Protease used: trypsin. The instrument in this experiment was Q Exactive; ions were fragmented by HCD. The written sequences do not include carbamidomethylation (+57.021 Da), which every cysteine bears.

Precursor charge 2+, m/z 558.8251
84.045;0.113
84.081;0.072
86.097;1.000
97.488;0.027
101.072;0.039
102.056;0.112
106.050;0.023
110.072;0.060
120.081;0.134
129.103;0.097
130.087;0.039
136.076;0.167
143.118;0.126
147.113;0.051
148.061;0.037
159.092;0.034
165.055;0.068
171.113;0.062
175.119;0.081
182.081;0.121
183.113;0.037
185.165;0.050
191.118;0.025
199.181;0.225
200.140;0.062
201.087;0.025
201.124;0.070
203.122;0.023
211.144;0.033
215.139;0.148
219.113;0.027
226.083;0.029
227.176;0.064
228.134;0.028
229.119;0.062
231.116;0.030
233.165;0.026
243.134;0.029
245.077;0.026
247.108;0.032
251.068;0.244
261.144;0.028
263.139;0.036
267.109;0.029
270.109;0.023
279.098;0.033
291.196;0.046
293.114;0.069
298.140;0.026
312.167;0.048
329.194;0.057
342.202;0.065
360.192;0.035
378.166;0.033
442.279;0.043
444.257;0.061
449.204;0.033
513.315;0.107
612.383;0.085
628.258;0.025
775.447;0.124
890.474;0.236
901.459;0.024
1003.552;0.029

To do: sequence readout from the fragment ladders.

In neutral form, the 2+ precursor at m/z 558.8251 has a mass of 1115.636 Da.

y fragments, read from the C-terminus, starting with one water and one proton (19.018):
y1 175.119: +156.101 = R
y3 329.194: +154.075 = a gap that may be G + P (this step gives no order)
y4 442.279: +113.085 = L/I
y5 513.315: +71.036 = A
y6 612.383: +99.068 = V
y7 775.447: +163.064 = Y
y8 890.474: +115.027 = D
y9 1003.552: +113.078 = L/I
Taking the last y ion from MH+ leaves 113.09 = L/I

In the b series, reading runs from the N-terminus and begins at a proton (1.007):
b2 227.176: +226.169 = a gap consistent with L/I + L/I
b3 342.202: +115.026 = D

Combined: LLDYVAL(154.075 Da)R. These steps give only the mass of each gap. Each L may be isoleucine.

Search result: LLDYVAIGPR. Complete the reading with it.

154.075 Da is GP, whose residues add up to 154.074.
Calculated mass 1115.634 Da; observed 1115.636 Da.

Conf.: 99%
Matched peaks: imm L/I at 86.097, imm Y at 136.076, internal-VA-28 at 143.118, internal-VA at 171.113, y1 at 175.119, a2 at 199.181, internal-LD-28 at 201.124, b2 at 227.176, internal-LD at 229.119, internal-YV at 263.139, internal-DY at 279.098, y3-17 at 312.167, y3 at 329.194, b3 at 342.202, internal-DYV at 378.166, y4 at 442.279, internal-DYVA at 449.204, y5 at 513.315, y6 at 612.383, y7 at 775.447, y8 at 890.474, y9 at 1003.552